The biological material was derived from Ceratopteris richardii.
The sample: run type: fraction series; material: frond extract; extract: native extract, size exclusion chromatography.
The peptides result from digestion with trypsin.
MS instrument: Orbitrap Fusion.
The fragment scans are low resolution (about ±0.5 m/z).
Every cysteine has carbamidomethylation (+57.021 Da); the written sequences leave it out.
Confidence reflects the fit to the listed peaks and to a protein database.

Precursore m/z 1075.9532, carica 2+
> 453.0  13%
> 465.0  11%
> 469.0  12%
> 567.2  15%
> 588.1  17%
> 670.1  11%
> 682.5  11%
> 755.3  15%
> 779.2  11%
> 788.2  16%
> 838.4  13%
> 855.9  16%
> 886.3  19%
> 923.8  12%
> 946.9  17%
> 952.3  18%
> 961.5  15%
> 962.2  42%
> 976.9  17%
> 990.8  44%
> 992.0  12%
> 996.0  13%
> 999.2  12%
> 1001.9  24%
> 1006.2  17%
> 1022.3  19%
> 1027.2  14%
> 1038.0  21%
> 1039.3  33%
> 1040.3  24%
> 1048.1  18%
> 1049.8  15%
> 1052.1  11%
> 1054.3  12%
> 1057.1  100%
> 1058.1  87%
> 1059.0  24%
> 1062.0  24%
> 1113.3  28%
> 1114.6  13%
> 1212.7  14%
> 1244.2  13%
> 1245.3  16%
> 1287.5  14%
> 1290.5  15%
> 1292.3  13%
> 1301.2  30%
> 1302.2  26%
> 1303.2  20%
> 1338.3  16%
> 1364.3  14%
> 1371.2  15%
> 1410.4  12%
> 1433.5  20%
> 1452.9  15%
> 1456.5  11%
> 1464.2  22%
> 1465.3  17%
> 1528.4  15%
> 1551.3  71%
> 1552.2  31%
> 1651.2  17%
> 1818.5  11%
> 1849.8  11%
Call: GIGDGTVSYGMDDSDDIFMR (90%)
Modifications: none; Formula: C89H135N23O35S2; Monoisotopic mass: 2149.8932 Da; Cleavages seen: 8 of 19; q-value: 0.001; Neutral mass: 2149.892 Da; Order not shown by the fragments: G1-I2, D4-V7, D12-I17, F18-R20
What each peak is:
> 453.0  13% y3
> 465.0  11% n/a
> 469.0  12% n/a
> 567.2  15% n/a
> 588.1  17% n/a
> 670.1  11% n/a
> 682.5  11% n/a
> 755.3  15% n/a
> 779.2  11% y6-NH3
> 788.2  16% n/a
> 838.4  13% n/a
> 855.9  16% n/a
> 886.3  19% n/a
> 923.8  12% n/a
> 946.9  17% n/a
> 952.3  18% n/a
> 961.5  15% n/a
> 962.2  42% y17 2+
> 976.9  17% n/a
> 990.8  44% y18 2+
> 992.0  12% n/a
> 996.0  13% n/a
> 999.2  12% n/a
> 1001.9  24% n/a
> 1006.2  17% n/a
> 1022.3  19% n/a
> 1027.2  14% n/a
> 1038.0  21% n/a
> 1039.3  33% n/a
> 1040.3  24% n/a
> 1048.1  18% n/a
> 1049.8  15% n/a
> 1052.1  11% n/a
> 1054.3  12% n/a
> 1057.1  100% n/a
> 1058.1  87% n/a
> 1059.0  24% n/a
> 1062.0  24% n/a
> 1113.3  28% y9
> 1114.6  13% n/a
> 1212.7  14% n/a
> 1244.2  13% y10
> 1245.3  16% n/a
> 1287.5  14% n/a
> 1290.5  15% n/a
> 1292.3  13% n/a
> 1301.2  30% y11
> 1302.2  26% y11 isotope
> 1303.2  20% n/a
> 1338.3  16% n/a
> 1364.3  14% n/a
> 1371.2  15% n/a
> 1410.4  12% n/a
> 1433.5  20% n/a
> 1452.9  15% n/a
> 1456.5  11% n/a
> 1464.2  22% y12
> 1465.3  17% y12 isotope
> 1528.4  15% n/a
> 1551.3  71% y13
> 1552.2  31% y13 isotope
> 1651.2  17% n/a
> 1818.5  11% n/a
> 1849.8  11% n/a